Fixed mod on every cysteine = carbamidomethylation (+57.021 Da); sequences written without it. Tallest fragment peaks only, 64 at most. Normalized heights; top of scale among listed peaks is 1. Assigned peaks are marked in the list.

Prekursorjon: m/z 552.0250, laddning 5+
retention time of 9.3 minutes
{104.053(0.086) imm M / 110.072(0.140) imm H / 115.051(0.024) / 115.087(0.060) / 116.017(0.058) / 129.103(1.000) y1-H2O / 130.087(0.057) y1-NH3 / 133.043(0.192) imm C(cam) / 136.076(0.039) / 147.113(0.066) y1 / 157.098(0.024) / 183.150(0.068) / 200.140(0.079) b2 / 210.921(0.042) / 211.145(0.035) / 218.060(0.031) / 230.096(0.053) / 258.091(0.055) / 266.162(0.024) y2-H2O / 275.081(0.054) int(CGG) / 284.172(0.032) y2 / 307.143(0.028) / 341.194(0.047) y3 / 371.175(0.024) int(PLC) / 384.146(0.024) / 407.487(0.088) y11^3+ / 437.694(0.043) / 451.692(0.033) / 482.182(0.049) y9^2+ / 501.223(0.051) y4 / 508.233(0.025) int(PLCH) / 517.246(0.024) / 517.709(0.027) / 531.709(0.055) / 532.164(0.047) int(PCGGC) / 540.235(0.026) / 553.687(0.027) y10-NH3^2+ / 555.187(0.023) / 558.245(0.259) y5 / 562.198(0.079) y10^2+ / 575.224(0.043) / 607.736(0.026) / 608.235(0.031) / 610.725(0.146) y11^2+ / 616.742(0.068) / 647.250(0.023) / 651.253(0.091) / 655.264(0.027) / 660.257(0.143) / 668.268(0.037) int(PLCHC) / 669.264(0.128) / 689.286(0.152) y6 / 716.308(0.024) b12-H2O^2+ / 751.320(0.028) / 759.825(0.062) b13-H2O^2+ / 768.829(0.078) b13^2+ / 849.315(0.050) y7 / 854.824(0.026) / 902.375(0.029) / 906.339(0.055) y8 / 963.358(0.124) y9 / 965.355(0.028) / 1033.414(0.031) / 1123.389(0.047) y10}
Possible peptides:
  AKPLCHCPHCSTSPCGGCMGCGHK	99%
PTMs: only the fixed ones; Molecular formula: C107H170N38O34S7; Theoretical neutral mass: 2755.0787 Da; Explained intensity: 68%; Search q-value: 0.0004; Source protein: 5'-3' exoribonuclease 2-like isoform X1 (LOC116292262, A0A6P8HG67); Position in protein: 273-296; Neutral mass: 2755.089 Da; Order not shown by the fragments: A1-K2, P3-S13

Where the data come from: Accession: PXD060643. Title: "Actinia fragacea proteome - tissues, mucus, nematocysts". Material from Actinia fragacea was analysed. The sample: extract: SDT buffer protein extract, trypsin digest. The sample was digested using trypsin. Instrument used: Q Exactive HF. Fragmentation used: HCD.